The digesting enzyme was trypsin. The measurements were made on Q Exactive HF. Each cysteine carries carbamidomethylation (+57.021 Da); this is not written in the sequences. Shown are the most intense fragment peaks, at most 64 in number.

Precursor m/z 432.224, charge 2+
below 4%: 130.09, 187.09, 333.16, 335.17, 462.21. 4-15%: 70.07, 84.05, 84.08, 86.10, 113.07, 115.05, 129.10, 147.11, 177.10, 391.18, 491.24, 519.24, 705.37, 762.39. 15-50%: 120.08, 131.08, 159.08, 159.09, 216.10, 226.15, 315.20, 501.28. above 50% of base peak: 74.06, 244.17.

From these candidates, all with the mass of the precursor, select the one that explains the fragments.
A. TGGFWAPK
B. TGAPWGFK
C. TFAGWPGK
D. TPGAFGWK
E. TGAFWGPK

Candidate A. Number of matched b and y ions: 8 for A, 4 for B, 2 for C, 2 for D and 5 for E.

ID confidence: secure, 99%
Fragment annotation: 244.17 (y2) | 74.06 (a1) | 159.08 (b2) | 131.08 (a2) | 315.20 (y3) | 159.09 (imm(W)) | 120.08 (imm(F)) | 216.10 (b3) | 226.15 (y2-H2O) | 501.28 (y4) | 762.39 (y7) | 129.10 (y1-H2O) | 705.37 (y6) | 70.07 (imm(P)) | 391.18 (internal GFW) | 147.11 (y1) | 84.08 (imm(K-NH3)) | 115.05 (internal GG) | 462.21 (internal GFWA) | 130.09 (y1-NH3)